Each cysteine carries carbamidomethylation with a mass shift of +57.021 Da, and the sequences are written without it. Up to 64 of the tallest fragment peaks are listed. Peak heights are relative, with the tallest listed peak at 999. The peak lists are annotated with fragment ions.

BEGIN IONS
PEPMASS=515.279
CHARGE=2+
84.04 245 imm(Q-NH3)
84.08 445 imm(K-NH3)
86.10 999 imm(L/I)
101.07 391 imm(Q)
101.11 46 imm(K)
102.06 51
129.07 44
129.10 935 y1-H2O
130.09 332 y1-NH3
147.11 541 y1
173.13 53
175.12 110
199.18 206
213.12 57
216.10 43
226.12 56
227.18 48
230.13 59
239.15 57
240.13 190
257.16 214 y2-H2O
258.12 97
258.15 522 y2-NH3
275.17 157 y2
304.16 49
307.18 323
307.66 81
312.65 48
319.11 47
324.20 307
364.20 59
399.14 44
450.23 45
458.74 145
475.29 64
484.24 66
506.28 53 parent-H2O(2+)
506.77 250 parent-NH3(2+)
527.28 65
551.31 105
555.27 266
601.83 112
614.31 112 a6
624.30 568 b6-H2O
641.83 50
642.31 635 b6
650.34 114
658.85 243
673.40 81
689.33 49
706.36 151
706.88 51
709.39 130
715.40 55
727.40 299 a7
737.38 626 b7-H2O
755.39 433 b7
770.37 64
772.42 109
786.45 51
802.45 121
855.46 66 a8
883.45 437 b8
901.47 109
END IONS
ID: [Acetyl]-IN[Deamidated]GSLNIQK
P(correct): 70%
Lower-ranked matches: [Acetyl]-INGSLN[Deamidated]IQK (20%)
Neutral mass: 1028.543 Da

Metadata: The sample was obtained from Borreliella burgdorferi. Experimental condition: run type: fraction series; strain: B31-5A4; extract: total proteome, high pH reversed-phase fractionation; fraction: fraction 3.